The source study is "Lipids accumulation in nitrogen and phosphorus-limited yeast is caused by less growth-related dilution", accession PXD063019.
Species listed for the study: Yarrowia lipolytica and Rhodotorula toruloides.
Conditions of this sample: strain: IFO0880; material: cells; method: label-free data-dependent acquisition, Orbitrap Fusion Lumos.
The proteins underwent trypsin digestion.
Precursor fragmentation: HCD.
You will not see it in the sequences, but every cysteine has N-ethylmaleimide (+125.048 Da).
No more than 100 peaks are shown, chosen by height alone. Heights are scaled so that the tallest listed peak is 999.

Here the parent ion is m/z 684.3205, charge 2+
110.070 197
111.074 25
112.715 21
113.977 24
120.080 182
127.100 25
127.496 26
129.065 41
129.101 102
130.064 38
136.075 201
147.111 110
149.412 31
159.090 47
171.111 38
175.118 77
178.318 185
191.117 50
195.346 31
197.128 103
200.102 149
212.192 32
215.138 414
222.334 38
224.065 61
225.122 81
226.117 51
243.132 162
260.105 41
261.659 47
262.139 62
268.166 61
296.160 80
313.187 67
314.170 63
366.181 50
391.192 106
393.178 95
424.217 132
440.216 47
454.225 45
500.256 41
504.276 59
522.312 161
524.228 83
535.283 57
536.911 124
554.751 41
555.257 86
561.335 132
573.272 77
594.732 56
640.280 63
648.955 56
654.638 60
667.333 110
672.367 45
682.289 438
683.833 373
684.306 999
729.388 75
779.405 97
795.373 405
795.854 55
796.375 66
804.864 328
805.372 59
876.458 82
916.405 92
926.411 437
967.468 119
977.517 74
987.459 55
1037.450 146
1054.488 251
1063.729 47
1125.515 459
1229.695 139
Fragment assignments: y1 +K = 147.111 | y2 +D = 262.139 | y3 +M = 393.178 | y4 +M = 524.228 | y6 +GT = 682.289 | y7 +L = 795.373 | y8 +M = 926.411 | y9 +Q = 1054.488 | y10 +A = 1125.515 | b2 +EL = 243.132 | b3 +A = 314.170 | b5 +QM = 573.272 | y1-H2O = 129.101 | y9-NH3 = 1037.450 | y10-NH3²⁺ = 554.751 | b2-H2O = 225.122 | b3-H2O = 296.160 | b4-H2O = 424.217 | b5-H2O = 555.257 | a2 = 215.138 | int LG = 171.111 | int AQ = 200.102 | int QM = 260.105 | int LAQ = 313.187 | y7 isotope = 796.375
Leading candidate: ELAQMLGTMMDK
Confidence: firm, 99%
Precursor mass error: -2.2 ppm
Matched intensity: 43%
Cleavages seen: 9 of 11
Observed mass: 1366.626 Da
Order not fixed by the main ion series: E1-L2, G7-T8